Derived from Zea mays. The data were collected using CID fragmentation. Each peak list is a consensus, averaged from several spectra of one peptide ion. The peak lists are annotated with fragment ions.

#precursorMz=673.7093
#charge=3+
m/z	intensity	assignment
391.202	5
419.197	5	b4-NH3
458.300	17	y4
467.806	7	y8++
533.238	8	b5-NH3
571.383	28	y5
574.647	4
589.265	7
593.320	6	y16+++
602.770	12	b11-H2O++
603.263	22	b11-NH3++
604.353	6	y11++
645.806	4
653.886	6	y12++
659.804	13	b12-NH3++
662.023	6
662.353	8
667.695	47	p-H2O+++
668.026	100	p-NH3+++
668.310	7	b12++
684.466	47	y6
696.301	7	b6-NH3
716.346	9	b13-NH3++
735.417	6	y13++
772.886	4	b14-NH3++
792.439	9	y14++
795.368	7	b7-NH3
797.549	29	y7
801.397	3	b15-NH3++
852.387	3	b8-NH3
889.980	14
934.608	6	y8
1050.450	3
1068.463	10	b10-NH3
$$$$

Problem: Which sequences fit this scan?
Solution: QLGHNYVGSEHLLLGLLR (high)